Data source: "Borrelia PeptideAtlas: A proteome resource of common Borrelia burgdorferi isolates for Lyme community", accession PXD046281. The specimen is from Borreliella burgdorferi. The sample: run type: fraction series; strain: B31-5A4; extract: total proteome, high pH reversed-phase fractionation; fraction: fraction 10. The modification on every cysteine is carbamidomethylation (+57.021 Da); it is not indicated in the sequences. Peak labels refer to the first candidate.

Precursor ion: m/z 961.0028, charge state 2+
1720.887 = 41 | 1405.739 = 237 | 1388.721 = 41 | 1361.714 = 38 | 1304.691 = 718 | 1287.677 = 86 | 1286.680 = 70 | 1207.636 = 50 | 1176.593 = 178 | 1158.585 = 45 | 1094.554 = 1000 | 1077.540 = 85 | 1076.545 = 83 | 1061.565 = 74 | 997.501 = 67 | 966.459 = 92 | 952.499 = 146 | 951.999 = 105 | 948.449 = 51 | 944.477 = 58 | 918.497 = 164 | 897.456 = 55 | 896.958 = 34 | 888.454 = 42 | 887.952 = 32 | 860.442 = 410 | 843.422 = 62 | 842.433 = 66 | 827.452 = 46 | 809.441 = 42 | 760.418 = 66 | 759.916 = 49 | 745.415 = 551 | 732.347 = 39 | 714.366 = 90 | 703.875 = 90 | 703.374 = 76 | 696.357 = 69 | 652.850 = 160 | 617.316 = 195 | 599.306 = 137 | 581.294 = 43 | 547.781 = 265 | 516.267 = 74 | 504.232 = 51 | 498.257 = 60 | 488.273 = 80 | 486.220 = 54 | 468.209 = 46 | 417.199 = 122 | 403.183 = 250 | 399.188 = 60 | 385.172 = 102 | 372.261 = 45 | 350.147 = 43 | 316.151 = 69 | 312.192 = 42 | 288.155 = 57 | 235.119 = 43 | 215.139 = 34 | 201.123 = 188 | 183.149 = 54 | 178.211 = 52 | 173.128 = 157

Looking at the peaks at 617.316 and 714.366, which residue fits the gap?
Gap 97.050: proline (P), residue mass 97.053.

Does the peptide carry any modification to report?
Yes, modified as follows: deamidation on N11.

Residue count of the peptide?
It has 17 residues.

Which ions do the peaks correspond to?
372.261 [y3] | 745.415 [y6] | 860.442 [y7] | 997.501 [y8] | 1094.554 [y9] | 547.781 [y9++] | 1207.636 [y10] | 1304.691 [y11] | 652.850 [y11++] | 1405.739 [y12] | 703.374 [y12++] | 759.916 [y13++] | 1720.887 [y15] | 201.123 [b2] | 288.155 [b3] | 403.183 [b4] | 516.267 [b5] | 617.316 [b6] | 714.366 [b7] | 827.452 [b8] | 1061.565 [b10] | 1176.593 [b11] | 887.952 [b16++] | 843.422 [y7-NH3] | 1388.721 [y12-NH3] | 385.172 [b4-H2O] | 498.257 [b5-H2O] | 599.306 [b6-H2O] | 696.357 [b7-H2O] | 809.441 [b8-H2O] | 1158.585 [b11-H2O] | 173.128 [a2] | 488.273 [a5] | 951.999 [parent-H2O++] | 952.499 [parent-NH3++] | 215.139 [internal IT] | 235.119 [internal PH] | 312.192 [internal ITP] | 316.151 [internal ISD] | 350.147 [internal PHN[Deamidated]] | 417.199 [internal SDIT] | 703.875 [y12++ 13C] | 760.418 [y13++ 13C] | 888.454 [b16++ 13C]

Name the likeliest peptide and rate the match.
{"SISDITPIPHN[Deamidated]GCRPKK": 0.99}

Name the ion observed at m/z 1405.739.
The ion at m/z 1405.739 is y12, corresponding to the last 12 residues (TPIPHNGCRPKK), charge 1+.

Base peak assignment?
For m/z 1094.554, the assignment is y9: the last 9 residues (PHNGCRPKK), charge 1+.

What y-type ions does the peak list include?
y3, y6, y7, y8, y9, y10, y11, y12, y13 and y15.